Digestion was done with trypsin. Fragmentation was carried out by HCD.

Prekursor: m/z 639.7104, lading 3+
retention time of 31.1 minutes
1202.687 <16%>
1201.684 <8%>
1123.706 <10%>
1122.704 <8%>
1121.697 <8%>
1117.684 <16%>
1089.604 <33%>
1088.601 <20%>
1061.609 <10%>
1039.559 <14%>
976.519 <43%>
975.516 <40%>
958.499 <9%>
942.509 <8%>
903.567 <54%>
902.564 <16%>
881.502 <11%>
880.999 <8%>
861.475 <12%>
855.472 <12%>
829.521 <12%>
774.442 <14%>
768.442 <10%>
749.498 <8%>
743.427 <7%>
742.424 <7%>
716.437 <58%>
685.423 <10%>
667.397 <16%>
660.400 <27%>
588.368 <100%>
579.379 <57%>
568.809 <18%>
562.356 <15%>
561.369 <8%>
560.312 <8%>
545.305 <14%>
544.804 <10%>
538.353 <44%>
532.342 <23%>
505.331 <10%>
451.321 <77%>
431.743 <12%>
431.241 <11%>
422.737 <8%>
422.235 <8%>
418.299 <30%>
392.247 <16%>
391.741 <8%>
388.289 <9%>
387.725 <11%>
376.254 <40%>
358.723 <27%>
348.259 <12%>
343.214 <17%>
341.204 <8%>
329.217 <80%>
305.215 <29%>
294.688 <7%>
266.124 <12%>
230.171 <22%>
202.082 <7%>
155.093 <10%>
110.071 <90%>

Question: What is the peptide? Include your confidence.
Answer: (tmtpro)-LNQNSNLIHQK(tmtpro)
Est. probability: 99%

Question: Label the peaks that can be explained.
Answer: Imm-H at 110.07; tag ion at 305.22; y3++ at 358.72; b1 at 418.30; y1 at 451.32; b2 at 532.34; y2-H2O at 561.37; y2-NH3 at 562.36; y2 at 579.38; b3 at 660.40; y3 at 716.44; b4 at 774.44; y4 at 829.52; b5 at 861.48; b6-NH3 at 958.50; b6 at 975.52; b6 M+1 at 976.52; b7 at 1088.60; b8 at 1201.68

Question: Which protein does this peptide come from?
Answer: Cytoplasmic dynein 2 heavy chain 1 (DYNC2H1, Q8NCM8), residues 4050 to 4060.

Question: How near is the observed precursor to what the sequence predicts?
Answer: We calculate m/z 639.7102, so the error is +0.3 ppm.

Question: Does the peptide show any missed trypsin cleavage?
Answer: The peptide contains none.